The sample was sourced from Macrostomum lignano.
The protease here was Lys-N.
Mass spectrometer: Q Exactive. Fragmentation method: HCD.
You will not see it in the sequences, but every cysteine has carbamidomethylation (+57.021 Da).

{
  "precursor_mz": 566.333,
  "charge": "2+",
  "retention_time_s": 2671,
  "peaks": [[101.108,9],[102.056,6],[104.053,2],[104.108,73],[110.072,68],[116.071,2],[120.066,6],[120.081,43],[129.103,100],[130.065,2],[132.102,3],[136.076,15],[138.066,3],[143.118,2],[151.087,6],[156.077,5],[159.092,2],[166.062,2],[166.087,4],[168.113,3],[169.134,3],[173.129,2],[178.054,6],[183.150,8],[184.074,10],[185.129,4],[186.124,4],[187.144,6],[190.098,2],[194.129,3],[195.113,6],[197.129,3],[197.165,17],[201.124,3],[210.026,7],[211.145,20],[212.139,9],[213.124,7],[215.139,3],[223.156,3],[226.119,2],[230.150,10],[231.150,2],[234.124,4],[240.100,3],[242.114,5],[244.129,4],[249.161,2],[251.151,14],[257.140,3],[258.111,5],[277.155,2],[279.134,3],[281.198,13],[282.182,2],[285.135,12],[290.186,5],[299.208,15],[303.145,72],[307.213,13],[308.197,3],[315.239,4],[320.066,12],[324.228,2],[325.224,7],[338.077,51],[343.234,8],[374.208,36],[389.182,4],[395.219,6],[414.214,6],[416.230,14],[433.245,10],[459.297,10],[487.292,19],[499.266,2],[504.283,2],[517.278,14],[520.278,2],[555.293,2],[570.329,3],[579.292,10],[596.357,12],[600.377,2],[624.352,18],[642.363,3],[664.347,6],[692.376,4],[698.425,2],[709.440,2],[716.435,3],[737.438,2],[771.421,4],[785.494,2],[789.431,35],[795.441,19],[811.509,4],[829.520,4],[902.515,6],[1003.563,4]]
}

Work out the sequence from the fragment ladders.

The precursor at m/z 566.333, charge 2+, has a neutral mass of 1130.651 Da.

From a start of water plus a proton (19.018), the y ions read from the C-terminal end:
y1 166.087: +147.069 = F
y2 303.145: +137.058 = H
y3 416.230: +113.085 = L/I
y4 579.292: +163.062 = Y
y5 692.376: +113.084 = L/I
y6 789.431: +97.055 = P
y7 902.515: +113.084 = L/I
y8 1003.563: +101.048 = T
From the last y ion to the intact peptide (MH+): 128.10 = K

Beginning at a proton (1.007), read the b ions from the N-terminus:
b2 230.150: +229.143 = a gap that fits K + T (order open)
b3 343.234: +113.084 = L/I
b(n) 716.435: +373.201 = a stretch of undetermined residues
b(n) 829.520: +113.085 = L/I
Remainder from the last b ion to MH+ minus water: 284.13 = a gap that fits F + H (order open)

This spectrum was matched to KTIPLYLHF, which has a computed mass of 1130.649 Da. Telling L from I takes more than these masses.

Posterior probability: 0.99
Fragment matches: 303.145 = y2; 110.072 = immonium H; 120.081 = immonium F; 374.208 = PLY internal; 789.431 = y6; 487.292 = IPLY internal; 624.352 = PLYLH internal; 136.076 = immonium Y; 416.230 = y3; 285.135 = y2-H2O; 230.150 = b2; 579.292 = y4; 212.139 = b2-H2O; 101.108 = a1; 343.234 = b3; 325.224 = b3-H2O; 213.124 = b2-NH3; 395.219 = y6++; 902.515 = y7; 414.214 = YLH internal; 166.087 = y1; 829.520 = b7; 811.509 = b7-H2O; 315.239 = a3; 1003.563 = y8; 692.376 = y5; 716.435 = b6; 324.228 = IPL internal; 698.425 = b6-H2O